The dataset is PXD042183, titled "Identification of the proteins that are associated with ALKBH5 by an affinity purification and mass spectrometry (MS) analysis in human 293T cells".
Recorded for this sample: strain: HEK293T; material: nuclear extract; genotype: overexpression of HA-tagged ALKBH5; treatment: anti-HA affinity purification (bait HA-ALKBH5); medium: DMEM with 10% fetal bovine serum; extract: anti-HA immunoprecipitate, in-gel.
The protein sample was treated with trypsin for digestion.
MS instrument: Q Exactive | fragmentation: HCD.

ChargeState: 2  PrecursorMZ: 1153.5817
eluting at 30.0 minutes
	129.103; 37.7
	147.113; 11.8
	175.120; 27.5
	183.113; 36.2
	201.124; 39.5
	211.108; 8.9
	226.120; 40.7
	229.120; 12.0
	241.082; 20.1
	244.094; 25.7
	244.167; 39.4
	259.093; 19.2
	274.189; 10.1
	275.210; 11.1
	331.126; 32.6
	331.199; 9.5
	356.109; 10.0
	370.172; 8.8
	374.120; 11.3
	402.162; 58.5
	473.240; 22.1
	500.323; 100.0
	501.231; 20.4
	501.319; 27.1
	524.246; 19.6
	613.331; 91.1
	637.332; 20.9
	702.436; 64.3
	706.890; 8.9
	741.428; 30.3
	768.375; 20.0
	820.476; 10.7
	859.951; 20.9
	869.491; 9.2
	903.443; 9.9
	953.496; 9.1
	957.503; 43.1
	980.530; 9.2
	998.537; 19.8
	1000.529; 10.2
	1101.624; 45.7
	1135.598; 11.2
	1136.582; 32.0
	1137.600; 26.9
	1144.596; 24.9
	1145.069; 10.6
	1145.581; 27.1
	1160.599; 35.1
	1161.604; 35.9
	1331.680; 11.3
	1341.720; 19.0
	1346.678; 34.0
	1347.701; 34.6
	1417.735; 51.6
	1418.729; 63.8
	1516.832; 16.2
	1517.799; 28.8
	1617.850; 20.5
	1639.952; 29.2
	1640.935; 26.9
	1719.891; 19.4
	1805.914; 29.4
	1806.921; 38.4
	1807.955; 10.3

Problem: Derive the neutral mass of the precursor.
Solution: The neutral mass is 2305.149 Da, from (m/z − 1.00728) × 2.

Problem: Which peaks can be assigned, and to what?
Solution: y1 147.113; y2 244.167; y3 331.199; y6 613.331; y7 741.428; y8 869.491; y10 1160.599; y11 1346.678; y12 1417.735; y14 1617.850; y15 2+ 859.951; y16 1805.914; b4 402.162; b5 501.231; y1-H2O 129.103; y9-NH3 980.530; a5 473.240; prec-NH3 2+ 1145.069; int(SQD) 331.126; int(PGQS) 370.172; y10 isotope 1161.604; y12 isotope 1418.729; y16 isotope 1806.921

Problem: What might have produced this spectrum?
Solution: ASQDVSTTVAWYQQKPGQSPK
Probability: 0.99

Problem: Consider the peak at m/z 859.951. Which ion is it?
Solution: The m/z 859.951 peak is y15 2+, meaning the last 15 residues (TTVAWYQQKPGQSPK), charge 2+.

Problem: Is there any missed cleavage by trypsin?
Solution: No.